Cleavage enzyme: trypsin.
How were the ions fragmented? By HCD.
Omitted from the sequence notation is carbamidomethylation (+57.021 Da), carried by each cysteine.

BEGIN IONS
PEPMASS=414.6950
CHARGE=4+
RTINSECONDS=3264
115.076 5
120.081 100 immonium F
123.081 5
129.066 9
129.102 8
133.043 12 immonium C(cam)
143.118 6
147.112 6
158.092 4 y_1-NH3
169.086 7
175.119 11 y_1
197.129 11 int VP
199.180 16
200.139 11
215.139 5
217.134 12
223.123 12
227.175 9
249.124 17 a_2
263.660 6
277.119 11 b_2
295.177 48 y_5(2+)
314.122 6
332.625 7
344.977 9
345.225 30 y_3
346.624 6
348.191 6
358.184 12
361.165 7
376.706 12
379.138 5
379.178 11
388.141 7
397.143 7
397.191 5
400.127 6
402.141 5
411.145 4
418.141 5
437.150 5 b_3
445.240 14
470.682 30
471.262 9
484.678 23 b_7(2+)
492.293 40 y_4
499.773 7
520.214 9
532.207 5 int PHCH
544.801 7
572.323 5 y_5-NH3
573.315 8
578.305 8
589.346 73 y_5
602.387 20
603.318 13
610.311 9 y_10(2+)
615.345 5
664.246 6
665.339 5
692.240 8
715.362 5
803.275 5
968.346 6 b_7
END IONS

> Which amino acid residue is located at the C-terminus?
It is arginine (R).

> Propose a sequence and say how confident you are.
FECPHCHVPFGLR 99%

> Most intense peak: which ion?
The signal at m/z 120.081 corresponds to immonium F, namely the immonium ion of phenylalanine.